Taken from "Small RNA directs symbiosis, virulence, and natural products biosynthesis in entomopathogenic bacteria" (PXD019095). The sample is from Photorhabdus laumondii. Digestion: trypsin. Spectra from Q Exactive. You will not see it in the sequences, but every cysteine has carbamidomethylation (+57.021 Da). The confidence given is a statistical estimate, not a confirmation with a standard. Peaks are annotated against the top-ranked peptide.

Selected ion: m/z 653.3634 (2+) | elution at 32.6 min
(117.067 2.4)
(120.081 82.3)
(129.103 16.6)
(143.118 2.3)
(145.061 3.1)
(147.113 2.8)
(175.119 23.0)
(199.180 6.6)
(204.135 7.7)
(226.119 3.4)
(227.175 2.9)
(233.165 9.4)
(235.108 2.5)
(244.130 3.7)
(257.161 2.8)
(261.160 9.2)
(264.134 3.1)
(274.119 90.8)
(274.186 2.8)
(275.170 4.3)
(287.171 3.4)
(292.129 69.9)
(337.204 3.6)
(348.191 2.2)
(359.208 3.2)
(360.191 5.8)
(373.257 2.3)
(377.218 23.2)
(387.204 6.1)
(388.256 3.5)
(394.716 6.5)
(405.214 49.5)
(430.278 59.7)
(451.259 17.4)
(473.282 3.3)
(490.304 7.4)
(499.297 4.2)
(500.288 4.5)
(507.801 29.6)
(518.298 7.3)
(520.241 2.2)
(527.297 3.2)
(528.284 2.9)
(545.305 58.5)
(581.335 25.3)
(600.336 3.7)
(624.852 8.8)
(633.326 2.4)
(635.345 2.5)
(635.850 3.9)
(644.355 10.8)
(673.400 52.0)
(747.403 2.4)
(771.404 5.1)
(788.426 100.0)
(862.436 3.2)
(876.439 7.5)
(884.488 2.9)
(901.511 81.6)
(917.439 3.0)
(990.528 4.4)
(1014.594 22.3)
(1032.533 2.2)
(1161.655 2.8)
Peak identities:
mz,ion
175.12,y(1) +R
274.19,y(2) +V
373.26,y(3) +V
430.28,y(4) +G
545.31,y(5) +N(deam)
673.40,y(6) +K
337.20,y(6)²⁺
788.43,y(7) +D
394.72,y(7)²⁺
901.51,y(8) +I
451.26,y(8)²⁺
1014.59,y(9) +L
507.80,y(9)²⁺
1161.66,y(10) +F
581.34,y(10)²⁺
624.85,y(11)²⁺ +S
145.06,b(2) +GS
292.13,b(3) +F
405.21,b(4) +L
518.30,b(5) +I
633.33,b(6) +D
876.44,b(8) +KN(deam)
1032.53,b(10) +GV
257.16,y(2)-NH3
528.28,y(5)-NH3
771.40,y(7)-NH3
884.49,y(8)-NH3
274.12,b(3)-H2O
387.20,b(4)-H2O
500.29,b(5)-H2O
117.07,a(2)
264.13,a(3)
377.22,a(4)
490.30,a(5)
644.36,precursor-H2O²⁺
199.18,internal LI-CO
227.18,internal LI
233.17,internal FL-CO
235.11,internal SF
244.13,internal DK
261.16,internal FL
348.19,internal SFL
120.08,immonium F
Suggested sequence: GSFLIDKN(deam)GVVR [near certain, 99%]
Modifications: deamidation on N8
Molecular formula: C58H96N16O18
Matched intensity: 91%
Protein match: Thioredoxin peroxidase (GPY51_09470, A0A6L9JIT7)
Measured neutral mass: 1304.712 Da